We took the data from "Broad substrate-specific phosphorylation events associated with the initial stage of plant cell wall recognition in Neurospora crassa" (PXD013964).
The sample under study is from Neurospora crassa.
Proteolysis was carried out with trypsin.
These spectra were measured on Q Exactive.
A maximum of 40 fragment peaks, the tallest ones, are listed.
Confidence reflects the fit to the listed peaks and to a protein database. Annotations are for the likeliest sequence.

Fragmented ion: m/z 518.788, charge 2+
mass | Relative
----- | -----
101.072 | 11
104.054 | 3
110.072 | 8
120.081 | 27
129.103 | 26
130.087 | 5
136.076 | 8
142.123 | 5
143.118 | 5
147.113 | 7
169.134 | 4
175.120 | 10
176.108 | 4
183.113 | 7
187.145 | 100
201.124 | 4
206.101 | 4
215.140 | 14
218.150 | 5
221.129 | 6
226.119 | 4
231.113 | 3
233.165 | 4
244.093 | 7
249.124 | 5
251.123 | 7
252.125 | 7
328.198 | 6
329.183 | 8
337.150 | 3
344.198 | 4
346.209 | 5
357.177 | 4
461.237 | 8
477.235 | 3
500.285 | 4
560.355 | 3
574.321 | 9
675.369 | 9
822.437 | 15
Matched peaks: {"y1 +K": 147.113, "y2 +A": 218.150, "y3 +Q": 346.209, "y4 +D": 461.237, "y5 +L": 574.321, "y6 +T": 675.369, "y7 +F": 822.437, "b2 +TI": 215.140, "y1-H2O": 129.103, "y1-NH3": 130.087, "y2-NH3": 201.124, "y3-H2O": 328.198, "y3-NH3": 329.183, "b3-H2O": 344.198, "a2": 187.145, "int FT-CO": 221.129, "int FT-H2O": 231.113, "int DQ": 244.093, "int FT": 249.124, "int LDQ": 357.177, "int FTLD": 477.235, "immonium Q": 101.072, "immonium F": 120.081}
Proposed peptide: TIFTLDQAK
Confidence: 99%
PTMs: none
Molecular formula: C47H77N11O15
Bonds covered: 7 of 8
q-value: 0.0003
Species: Neurospora crassa
Residues whose order the peaks leave open: T1-I2